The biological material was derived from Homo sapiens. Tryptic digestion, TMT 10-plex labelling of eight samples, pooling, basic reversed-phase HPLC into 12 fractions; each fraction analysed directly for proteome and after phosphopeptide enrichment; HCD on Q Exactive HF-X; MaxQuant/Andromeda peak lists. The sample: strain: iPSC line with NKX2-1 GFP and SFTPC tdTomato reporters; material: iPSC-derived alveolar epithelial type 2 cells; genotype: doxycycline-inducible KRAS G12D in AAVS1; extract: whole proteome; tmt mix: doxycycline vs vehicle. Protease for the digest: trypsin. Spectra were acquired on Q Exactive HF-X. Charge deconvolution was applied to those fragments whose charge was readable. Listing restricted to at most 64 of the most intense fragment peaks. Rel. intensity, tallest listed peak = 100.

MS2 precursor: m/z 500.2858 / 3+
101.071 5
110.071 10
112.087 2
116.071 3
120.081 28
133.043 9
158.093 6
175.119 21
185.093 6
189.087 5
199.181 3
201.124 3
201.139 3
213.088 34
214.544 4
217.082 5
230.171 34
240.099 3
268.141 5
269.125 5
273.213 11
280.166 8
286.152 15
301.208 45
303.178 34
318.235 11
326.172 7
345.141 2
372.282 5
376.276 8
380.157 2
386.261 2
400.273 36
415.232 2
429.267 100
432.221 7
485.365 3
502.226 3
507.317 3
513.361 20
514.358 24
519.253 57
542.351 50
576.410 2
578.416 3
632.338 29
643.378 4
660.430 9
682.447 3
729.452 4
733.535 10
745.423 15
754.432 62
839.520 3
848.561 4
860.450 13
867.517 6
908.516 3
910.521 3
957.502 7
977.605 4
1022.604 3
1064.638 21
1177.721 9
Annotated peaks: 175.12 y1 +R, 303.18 y2 +Q, 432.22 y3 +E, 519.25 y4 +S, 632.34 y5 +L, 745.42 y6 +L, 860.45 y7 +D, 957.50 y8 +P, 301.21 b1 +[+229.1629]-A, 429.27 b2 +Q, 542.35 b3 +L, 754.43 b5 +PD, 867.52 b6 +L, 158.09 y1-NH3, 286.15 y2-NH3, 502.23 y4-NH3, 273.21 a1, 514.36 a3, 839.52 a6, 185.09 internal PD-CO, 189.09 internal SE-CO, 201.12 internal LS, 213.09 internal PD, 217.08 internal SE, 326.17 internal LPD, 345.14 internal SEQ, 101.07 immonium Q, 112.09 immonium R-NH3, 230.17 tag ion
Candidates:
* [+229.1629]-AQLPDLLSEQR (99%)
Modified residues: a TMT 6/10/11-plex tag on the N-terminus; Precursor error: +0.1 ppm; Explained intensity: 70%; Cleavages seen: 10 of 10; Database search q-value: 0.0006; Source protein: Rab GTPase-binding effector protein 2 (RABEP2, Q9H5N1); Location: 498-508; Neutral mass: 1497.836 Da; Order taken from the database: none